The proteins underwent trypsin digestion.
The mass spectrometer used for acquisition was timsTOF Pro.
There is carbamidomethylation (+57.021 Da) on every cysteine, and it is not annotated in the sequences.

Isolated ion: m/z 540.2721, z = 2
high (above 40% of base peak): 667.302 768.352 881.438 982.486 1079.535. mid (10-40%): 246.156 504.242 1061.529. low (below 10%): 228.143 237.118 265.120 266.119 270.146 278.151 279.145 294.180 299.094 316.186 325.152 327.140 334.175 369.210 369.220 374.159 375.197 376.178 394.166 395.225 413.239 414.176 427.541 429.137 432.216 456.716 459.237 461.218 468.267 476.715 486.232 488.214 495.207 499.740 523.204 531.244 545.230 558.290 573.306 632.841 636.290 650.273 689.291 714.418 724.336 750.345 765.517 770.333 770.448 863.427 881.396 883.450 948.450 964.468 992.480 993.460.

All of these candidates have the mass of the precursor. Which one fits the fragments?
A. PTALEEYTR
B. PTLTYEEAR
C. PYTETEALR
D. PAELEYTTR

Answer: B (PTLTYEEAR). Matched b and y ion counts: 3 for A, 8 for B, 1 for C and 1 for D.

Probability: 0.99
Fragment matches:
| m/z | ion |
|---|---|
| 881.438 | y(7) |
| 768.352 | y(6) |
| 1079.535 | parent |
| 667.302 | y(5) |
| 982.486 | y(8) |
| 504.242 | y(4) |
| 246.156 | y(2) |
| 375.197 | y(3) |
| 395.225 | b(4)-18 |
| 413.239 | b(4) |
| 750.345 | y(6)-18 |
| 294.180 | b(3)-18 |
| 558.290 | b(5)-18 |
| 863.427 | y(7)-18 |
| 316.186 | internal-TLT |
| 523.204 | internal-TYEE |
| 964.468 | y(8)-18 |
| 265.120 | internal-TY |
| 486.232 | y(4)-18 |
| 325.152 | y(5)-18^2 |
| 650.273 | y(5)-17 |
| 432.216 | y(7)-18^2 |